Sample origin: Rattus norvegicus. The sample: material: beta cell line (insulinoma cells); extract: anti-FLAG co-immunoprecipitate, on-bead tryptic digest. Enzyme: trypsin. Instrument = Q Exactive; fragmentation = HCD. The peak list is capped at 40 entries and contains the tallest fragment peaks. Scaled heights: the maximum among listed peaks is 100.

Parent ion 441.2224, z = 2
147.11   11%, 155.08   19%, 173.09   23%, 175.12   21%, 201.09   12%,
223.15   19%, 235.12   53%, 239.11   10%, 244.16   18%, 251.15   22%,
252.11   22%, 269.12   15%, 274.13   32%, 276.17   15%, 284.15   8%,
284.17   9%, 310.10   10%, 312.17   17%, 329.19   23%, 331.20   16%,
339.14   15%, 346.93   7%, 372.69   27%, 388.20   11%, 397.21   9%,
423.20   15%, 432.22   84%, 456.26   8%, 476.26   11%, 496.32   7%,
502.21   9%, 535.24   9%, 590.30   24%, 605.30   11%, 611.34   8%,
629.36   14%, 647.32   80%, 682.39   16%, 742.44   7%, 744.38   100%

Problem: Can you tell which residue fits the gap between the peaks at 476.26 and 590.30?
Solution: Taking the difference yields 114.04, in agreement with asparagine (N), residue mass 114.04.

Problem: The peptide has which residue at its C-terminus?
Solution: Arginine [R].

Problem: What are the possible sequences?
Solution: HPGNFPGR
Estimated probability: 0.99

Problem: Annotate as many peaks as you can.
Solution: internal PG = 155.08, y1 = 175.12, b2 = 235.12, internal PGN = 269.12, b3-H2O = 274.13, y3-NH3 = 312.17, y3 = 329.19, y7++ = 372.69, prec-H2O++ = 432.22, y4 = 476.26, b5-H2O = 535.24, y5 = 590.30, y6 = 647.32, y7 = 744.38

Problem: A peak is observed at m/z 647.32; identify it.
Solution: Ion: y6. m/z: 647.32. Corresponds to the last 6 residues (GNFPGR), charge 1+.

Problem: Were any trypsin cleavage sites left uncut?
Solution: None.

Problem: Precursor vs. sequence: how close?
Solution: The error is -0.2 ppm, given a calculated m/z of 441.2225.

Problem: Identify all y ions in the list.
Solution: y1, y3, y4, y5, y6 and y7.